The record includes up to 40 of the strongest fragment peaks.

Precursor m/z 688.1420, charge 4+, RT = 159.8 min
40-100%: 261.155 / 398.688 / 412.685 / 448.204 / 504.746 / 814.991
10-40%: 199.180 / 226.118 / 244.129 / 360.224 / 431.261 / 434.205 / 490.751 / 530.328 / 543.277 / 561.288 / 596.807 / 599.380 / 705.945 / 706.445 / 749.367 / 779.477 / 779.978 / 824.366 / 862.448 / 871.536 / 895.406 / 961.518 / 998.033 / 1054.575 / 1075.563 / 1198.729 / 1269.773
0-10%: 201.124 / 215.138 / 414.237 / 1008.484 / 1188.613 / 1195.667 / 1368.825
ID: DGQTREHALLAFTLGVRQLIVAVNK
Confidence: 90%
Modifications: none; Monoisotopic mass: 2748.5399 Da; Precursor mass error: -0.4 ppm; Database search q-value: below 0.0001; Protein: Elongation factor 1-alpha (TEF1, P02994); Location: 130-154; Taxon: Saccharomyces cerevisiae; Observed mass: 2748.539 Da
Annotation:
215.138: internal TL
244.129: y2-NH3
261.155: y2
360.224: y3
412.685: b7^2
414.237: y4-NH3
431.261: y4
448.204: b8^2
504.746: b9^2
530.328: y5
561.288: b10^2
596.807: b11^2
705.945: y13^2
706.445: y13^2 M+1
779.477: y14^2
779.978: y14^2 M+1
814.991: y15^2
824.366: b7
871.536: y16^2
895.406: b8
1008.484: b9
1195.667: b22^2

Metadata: The analysed material came from Saccharomyces cerevisiae. Sample conditions: material: whole cell lysate, affinity pulldown eluate; medium: YPD; time: mid-exponential phase. Cleavage enzyme: trypsin. The instrument was Q Exactive.